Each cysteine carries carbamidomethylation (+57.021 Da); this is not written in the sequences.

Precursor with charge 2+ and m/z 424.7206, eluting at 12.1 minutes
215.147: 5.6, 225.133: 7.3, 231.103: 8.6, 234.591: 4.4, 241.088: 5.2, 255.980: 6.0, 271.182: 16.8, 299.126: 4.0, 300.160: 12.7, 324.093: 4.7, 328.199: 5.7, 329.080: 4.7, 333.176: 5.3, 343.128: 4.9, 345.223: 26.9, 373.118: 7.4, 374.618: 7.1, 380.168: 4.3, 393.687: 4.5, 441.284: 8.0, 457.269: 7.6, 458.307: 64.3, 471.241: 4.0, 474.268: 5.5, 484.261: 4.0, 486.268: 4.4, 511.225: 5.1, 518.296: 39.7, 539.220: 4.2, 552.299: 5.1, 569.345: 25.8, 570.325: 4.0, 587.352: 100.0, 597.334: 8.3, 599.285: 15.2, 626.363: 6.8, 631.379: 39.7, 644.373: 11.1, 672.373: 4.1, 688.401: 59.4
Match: CTELGIR (prob. 99%)
Mods: only the fixed ones | Formula: C34H61N11O12S | Precursor error: +5.2 ppm | Backbone bonds with an ion: 4 of 6 | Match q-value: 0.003
Explained peaks: 328.199 (y3-NH3) | 345.223 (y3) | 373.118 (b3-H2O) | 441.284 (y4-NH3) | 458.307 (y4) | 569.345 (y5-H2O) | 570.325 (y5-NH3) | 587.352 (y5) | 688.401 (y6)

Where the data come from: Protein cleavage by trypsin. Run on timsTOF Pro.